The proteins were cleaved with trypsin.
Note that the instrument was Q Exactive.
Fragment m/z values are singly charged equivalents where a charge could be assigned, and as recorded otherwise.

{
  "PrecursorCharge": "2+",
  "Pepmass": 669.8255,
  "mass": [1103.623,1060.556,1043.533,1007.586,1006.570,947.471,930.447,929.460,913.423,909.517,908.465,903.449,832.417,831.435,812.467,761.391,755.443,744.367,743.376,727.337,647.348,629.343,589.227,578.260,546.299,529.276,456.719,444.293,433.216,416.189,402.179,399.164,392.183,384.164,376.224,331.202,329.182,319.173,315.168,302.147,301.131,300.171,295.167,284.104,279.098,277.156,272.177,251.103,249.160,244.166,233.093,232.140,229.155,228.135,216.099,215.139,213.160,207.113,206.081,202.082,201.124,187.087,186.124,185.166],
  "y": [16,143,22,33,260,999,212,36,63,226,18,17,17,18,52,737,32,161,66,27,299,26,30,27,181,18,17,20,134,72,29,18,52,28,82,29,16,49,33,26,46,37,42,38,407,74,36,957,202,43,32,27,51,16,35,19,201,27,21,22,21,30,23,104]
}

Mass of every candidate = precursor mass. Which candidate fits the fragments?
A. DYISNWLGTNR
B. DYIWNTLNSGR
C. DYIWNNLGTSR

B: DYIWNTLNSGR. Match counts for b and y ions: 4 for A, 11 for B and 7 for C.

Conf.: 99%
Marked peaks:
- 202.082: internal-NS
- 215.139: internal-TL
- 216.099: internal-NT
- 228.135: internal-LN
- 232.140: y2
- 249.160: internal-YI-CO
- 251.103: a2
- 272.177: internal-IW-CO
- 277.156: internal-YI
- 279.098: b2
- 300.171: internal-IW
- 301.131: internal-WN
- 302.147: y3-NH3
- 315.168: internal-LNS
- 319.173: y3
- 329.182: internal-NTL
- 392.183: b3
- 402.179: internal-WNT
- 416.189: y4-NH3
- 433.216: y4
- 529.276: y5-NH3
- 546.299: y5
- 578.260: b4
- 629.343: y6-H2O
- 647.348: y6
- 743.376: y7-H2O
- 744.367: y7-NH3
- 761.391: y7
- 929.460: y8-H2O
- 930.447: y8-NH3
- 947.471: y8
- 1043.533: y9-NH3
- 1060.556: y9